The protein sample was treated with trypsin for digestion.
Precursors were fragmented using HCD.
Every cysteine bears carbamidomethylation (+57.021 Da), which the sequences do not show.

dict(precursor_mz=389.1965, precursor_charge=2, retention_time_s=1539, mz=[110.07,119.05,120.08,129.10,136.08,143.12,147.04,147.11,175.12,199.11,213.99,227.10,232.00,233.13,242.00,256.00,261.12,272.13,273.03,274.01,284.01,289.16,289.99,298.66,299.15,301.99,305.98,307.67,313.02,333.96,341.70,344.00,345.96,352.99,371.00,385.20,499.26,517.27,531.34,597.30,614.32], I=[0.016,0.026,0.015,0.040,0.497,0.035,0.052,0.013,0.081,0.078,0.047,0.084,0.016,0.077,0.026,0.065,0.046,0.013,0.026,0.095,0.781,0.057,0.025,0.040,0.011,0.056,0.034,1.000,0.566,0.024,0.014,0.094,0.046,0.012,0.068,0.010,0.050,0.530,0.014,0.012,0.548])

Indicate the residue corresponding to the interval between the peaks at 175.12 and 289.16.
Delta = 114.04; match: asparagine (N) (residue mass 114.04).

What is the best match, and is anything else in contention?
YPEVNR
Est. probability: 0.85

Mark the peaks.
y5^2 at 307.67, y5 at 614.32, y4 at 517.27, immonium Y at 136.08, PE internal at 227.10, y1 at 175.12, PE-CO internal at 199.11, a2 at 233.13, y2 at 289.16, y4-H2O at 499.26, b2 at 261.12, y5-H2O^2 at 298.66, y2-NH3 at 272.13, y5-NH3 at 597.30, y5-NH3^2 at 299.15